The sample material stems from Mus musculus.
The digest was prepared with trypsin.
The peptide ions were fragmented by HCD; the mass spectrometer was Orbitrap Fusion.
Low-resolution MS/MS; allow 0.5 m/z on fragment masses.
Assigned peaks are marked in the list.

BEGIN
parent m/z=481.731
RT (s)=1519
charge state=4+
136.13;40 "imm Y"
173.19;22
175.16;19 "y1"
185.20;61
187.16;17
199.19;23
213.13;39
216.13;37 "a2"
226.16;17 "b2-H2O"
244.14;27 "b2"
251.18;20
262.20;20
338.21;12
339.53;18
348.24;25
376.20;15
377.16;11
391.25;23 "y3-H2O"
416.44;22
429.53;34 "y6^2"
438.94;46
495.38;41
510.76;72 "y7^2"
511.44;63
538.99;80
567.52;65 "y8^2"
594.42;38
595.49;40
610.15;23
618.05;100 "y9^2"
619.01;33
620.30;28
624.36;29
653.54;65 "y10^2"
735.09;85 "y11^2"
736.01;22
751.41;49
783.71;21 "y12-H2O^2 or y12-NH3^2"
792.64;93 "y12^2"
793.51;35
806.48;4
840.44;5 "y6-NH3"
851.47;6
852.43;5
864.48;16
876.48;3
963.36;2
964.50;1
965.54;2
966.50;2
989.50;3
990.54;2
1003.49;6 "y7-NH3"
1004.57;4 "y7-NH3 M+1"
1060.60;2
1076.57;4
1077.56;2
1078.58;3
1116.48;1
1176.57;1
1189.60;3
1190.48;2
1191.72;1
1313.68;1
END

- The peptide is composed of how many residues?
  Its length is 15 residues.

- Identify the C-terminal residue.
  That is arginine (R).

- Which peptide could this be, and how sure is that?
  NEPDYATLYYREHPR (0.99)

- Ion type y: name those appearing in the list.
  y1, y6, y7, y8, y9, y10, y11 and y12.

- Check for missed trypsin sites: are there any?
  1, located after R11.

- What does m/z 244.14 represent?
  m/z 244.14 is labelled b2, which refers to the first 2 residues (NE), charge 1+.

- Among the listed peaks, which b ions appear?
  b2.